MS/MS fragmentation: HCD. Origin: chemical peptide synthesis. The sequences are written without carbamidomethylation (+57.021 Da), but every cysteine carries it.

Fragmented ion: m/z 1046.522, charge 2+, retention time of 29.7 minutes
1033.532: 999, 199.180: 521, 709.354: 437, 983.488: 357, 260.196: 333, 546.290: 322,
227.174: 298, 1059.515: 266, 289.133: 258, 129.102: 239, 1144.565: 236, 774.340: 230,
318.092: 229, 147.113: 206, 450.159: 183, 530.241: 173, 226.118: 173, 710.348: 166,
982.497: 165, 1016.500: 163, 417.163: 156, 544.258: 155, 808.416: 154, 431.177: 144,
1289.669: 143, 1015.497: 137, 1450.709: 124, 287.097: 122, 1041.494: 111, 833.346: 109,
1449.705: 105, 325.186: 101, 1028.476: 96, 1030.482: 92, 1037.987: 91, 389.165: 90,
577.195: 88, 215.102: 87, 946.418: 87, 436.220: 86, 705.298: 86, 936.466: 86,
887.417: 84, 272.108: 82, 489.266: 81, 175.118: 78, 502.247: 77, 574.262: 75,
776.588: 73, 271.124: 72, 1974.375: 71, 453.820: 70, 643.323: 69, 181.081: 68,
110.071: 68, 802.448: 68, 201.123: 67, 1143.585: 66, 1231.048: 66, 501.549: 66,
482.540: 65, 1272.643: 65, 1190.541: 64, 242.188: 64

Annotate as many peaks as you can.
1033.532 is y9 | 199.180 is a2 | 709.354 is y6 | 260.196 is y2 | 546.290 is y5 | 227.174 is b2 | 1059.515 is b9 | 289.133 is internal CK | 129.102 is y1-H2O | 1144.565 is y10-NH3 | 318.092 is internal SDD | 147.113 is y1 | 450.159 is internal YGND | 226.118 is internal QP | 1016.500 is y9-NH3 | 417.163 is internal SDDV | 544.258 is b5 | 808.416 is y7 | 431.177 is internal ISDD | 1289.669 is y11 | 1450.709 is y12 isotope | 287.097 is internal GND | 1041.494 is b9-H2O | 1449.705 is y12 | 325.186 is internal PQV | 215.102 is internal DV | 936.466 is y8 | 489.266 is y4 | 643.323 is b6 | 201.123 is internal IS | 1143.585 is y10-H2O | 1272.643 is y11-NH3

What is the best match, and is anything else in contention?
{"IISDDVCKQPQVYGNDIK": 0.99}

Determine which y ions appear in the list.
y1, y2, y4, y5, y6, y7, y8, y9, y11 and y12.

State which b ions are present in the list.
b2, b5, b6 and b9.